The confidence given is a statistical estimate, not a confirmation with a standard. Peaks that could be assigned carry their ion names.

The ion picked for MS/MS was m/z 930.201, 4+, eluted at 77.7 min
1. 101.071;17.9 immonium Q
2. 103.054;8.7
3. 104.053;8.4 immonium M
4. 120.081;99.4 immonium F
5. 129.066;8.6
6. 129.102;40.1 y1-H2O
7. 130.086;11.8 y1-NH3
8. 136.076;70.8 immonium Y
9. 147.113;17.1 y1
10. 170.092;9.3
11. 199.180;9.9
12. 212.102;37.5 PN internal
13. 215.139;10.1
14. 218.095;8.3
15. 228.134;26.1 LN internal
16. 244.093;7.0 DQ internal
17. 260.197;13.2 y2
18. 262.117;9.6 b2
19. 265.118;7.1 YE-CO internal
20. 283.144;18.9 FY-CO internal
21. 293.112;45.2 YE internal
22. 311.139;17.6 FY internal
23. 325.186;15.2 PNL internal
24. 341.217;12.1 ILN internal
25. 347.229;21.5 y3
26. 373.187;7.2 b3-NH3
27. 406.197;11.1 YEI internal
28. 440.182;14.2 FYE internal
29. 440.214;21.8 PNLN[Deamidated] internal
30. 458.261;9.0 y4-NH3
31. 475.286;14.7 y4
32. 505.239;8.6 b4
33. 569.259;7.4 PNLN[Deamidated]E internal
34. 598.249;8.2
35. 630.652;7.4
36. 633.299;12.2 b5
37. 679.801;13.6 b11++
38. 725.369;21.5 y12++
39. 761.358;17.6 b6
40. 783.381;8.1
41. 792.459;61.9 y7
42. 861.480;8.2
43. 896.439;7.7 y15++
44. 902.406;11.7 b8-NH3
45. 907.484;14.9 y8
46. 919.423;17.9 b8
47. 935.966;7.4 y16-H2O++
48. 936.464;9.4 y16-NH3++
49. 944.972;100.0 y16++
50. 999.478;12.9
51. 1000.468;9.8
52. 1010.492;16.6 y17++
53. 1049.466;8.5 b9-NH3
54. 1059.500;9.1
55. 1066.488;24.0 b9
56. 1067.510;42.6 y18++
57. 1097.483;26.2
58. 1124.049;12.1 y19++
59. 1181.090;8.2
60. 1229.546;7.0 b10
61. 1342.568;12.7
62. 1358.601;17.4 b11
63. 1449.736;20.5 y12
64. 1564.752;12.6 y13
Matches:
  FNKDQQSAFYEILNMPNLN[Deamidated]EEQRN[Deamidated]GFIQSLK	95%
Modifications: deamidation on N19 and deamidation on N24 | Chemical formula: C164H249N43O54S | Matched intensity: 86% | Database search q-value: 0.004 | Taxon: Staphylococcus aureus

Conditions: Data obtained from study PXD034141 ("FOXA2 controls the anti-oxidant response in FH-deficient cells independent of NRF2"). This one is from Mus musculus. Experimental condition: strain: Fh1fl/fl cell line; material: cells; genotype: wild type (Fh1 floxed); treatment: normal IgG pull-down; time: 48 hours culture; extract: RIME immunoprecipitation, on-bead tryptic digest. Proteolytic enzyme: trypsin. Precursors were fragmented using HCD; instrument: Q Exactive HF.